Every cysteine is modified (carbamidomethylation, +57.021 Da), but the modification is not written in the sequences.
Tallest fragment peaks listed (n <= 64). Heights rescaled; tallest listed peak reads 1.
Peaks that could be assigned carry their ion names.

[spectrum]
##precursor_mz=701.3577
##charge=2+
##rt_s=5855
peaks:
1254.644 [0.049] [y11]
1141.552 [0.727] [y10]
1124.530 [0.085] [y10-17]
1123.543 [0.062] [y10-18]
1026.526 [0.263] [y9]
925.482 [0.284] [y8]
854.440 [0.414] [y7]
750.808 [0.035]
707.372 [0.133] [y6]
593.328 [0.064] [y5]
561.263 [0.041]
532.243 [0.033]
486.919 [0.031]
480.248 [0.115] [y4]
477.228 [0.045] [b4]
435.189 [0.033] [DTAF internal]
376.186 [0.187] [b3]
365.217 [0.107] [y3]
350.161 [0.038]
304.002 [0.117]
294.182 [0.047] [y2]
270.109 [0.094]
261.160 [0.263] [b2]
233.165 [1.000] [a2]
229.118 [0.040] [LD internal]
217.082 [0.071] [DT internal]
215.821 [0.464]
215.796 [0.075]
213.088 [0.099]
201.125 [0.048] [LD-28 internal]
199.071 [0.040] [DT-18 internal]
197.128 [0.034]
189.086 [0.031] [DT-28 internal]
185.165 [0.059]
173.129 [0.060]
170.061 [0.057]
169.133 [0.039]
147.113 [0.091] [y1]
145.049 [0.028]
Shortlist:
- FLDTAFNLDAFK: 0.99
Modifications: none
Calculated monoisotopic mass: 1400.6976 Da
Error: +2.3 ppm
Cleavages seen: 11 of 11
Taxon: Danio rerio

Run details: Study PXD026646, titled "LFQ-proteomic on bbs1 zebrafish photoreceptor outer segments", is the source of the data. Taxonomy: Danio rerio. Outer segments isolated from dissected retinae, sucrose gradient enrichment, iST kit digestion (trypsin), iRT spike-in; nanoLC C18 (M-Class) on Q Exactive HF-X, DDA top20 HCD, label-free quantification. Experimental condition: material: photoreceptor outer segments (retina); genotype: bbs1 knockout; time: adult, 5 months; extract: sucrose gradient enriched outer segments. Digestion of the proteins employed trypsin. The technique used to fragment the peptides was HCD.